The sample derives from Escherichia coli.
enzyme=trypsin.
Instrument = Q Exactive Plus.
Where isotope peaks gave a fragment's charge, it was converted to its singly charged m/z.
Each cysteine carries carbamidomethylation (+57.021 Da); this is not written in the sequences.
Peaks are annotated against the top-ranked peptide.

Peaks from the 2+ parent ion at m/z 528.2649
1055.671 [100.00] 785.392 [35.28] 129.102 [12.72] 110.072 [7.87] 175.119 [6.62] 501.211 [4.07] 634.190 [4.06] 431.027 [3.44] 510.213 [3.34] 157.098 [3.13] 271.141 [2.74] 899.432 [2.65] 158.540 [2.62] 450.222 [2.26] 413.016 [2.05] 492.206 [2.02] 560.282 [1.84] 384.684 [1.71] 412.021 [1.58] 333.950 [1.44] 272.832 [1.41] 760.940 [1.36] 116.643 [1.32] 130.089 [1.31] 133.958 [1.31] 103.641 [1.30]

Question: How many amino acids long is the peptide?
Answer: 9 residues long.

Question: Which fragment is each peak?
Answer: 129.102 [a2], 157.098 [b2], 175.119 [y1], 271.141 [b3], 384.684 [y6-17^2], 450.222 [y7^2], 560.282 [y4], 785.392 [y6], 899.432 [y7]

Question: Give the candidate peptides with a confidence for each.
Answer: GVNPQQEQR (99%)

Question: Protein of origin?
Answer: Lipoprotein-releasing system transmembrane protein LolE (lolE, P75958), residues 117 to 125.

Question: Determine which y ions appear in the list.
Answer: y1, y4, y6 and y7.